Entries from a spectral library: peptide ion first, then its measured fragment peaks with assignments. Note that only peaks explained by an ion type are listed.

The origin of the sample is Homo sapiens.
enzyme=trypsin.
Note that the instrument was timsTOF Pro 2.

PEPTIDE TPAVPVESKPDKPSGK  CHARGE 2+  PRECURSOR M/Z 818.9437
270.1430=0.018 b3;
369.2140=0.037 b4;
388.2160=0.020 y4;
516.3140=0.018 y5;
541.2940=0.012 PVESK internal;
719.8980=0.011 y14++;
728.3900=0.029 y7;
943.5190=0.012 y9;
1072.5551=0.017 y10;
1121.5980=0.018 b11;
1268.6830=0.210 y12;
1367.7419=0.019 y13;
1490.7780=0.010 b15;
1535.8280=0.014 y15;
1636.8820=1.000 p
Chance of being right: 99%

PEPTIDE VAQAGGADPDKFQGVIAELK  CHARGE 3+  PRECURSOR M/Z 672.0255
299.1660=0.116 b3;
460.2810=0.094 y4;
566.8340=0.106 y10++;
573.3560=0.149 y5;
670.3180=0.183 b8;
721.3580=0.076 b15++;
729.4610=0.165 y7;
857.5010=0.063 y8;
1004.5760=0.154 y9;
1344.7670=1.000 y12;
1459.7720=0.181 y13;
1530.8101=0.096 y14;
1587.8621=0.633 y15;
1644.8490=0.774 y16;
1715.9091=0.797 y17;
1825.9730=0.130 y18-H2O;
1843.9510=0.581 y18;
1915.0129=0.468 y19
Chance of being right: 99%